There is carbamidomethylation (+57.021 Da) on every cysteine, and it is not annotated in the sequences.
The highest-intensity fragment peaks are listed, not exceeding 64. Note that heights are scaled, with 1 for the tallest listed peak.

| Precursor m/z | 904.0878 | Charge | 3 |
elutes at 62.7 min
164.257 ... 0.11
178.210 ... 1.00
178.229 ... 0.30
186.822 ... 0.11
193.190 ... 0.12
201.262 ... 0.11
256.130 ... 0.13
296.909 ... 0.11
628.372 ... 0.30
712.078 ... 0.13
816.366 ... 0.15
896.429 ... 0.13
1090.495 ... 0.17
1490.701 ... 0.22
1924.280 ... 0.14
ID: SSVQEECVSTISSSK[+114.0429]DEDPLAATR - uncertain, 60%
Precursor neutral mass: 2709.242 Da
Ions assigned: 628.372: y6, 1490.701: y13, 1090.495: y19^2, 896.429: y16^2, 256.130: b3-H2O

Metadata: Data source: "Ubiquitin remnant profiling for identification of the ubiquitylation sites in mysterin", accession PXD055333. Biological source: Homo sapiens. Conditions of this sample: strain: HEK293T; material: cells; genotype: mysterin RING finger and RZ finger mutant (H4014N/H4509A) overexpression; extract: K-ε-GG ubiquitin remnant peptide enrichment. Digestion was done with trypsin. Instrument = Orbitrap Fusion Lumos; fragmentation = HCD.